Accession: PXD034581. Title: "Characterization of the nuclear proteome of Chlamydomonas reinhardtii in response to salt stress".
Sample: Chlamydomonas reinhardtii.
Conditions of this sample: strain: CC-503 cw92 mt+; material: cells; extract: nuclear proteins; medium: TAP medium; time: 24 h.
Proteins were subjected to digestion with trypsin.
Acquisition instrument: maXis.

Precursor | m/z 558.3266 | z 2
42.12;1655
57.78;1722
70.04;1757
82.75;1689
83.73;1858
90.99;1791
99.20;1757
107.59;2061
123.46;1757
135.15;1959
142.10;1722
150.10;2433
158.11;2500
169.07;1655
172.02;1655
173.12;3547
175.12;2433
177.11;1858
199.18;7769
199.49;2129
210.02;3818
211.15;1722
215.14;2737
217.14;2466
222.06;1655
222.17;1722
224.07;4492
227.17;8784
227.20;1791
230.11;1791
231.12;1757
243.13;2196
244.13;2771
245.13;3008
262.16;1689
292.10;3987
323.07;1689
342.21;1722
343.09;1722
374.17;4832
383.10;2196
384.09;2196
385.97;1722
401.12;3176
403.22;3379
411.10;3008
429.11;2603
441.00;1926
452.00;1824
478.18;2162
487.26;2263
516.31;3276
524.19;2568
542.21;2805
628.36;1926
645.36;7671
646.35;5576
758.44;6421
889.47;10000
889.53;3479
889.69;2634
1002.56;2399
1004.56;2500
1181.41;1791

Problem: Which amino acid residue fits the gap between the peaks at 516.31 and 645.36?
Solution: Gap 129.05: glutamate (E), residue mass 129.04.

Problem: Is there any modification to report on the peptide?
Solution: No, nothing to report.

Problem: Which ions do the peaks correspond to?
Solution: y1 at 175.12; a2 at 199.18; b2 at 227.17; MLE internal at 374.17; y3 at 403.22; LMLE internal at 487.26; y4 at 516.31; y5 at 645.36; y6 at 758.44; y7 at 889.47; y8 at 1002.56

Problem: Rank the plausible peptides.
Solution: {"LLMLEIVER": "confident, 99%"}

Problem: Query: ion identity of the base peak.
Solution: The peak at m/z 889.47 belongs to y7, i.e. the last 7 residues (MLEIVER), charge 1+.

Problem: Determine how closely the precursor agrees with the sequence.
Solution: The m/z should be 558.3283 in theory, so the error is -3.0 ppm.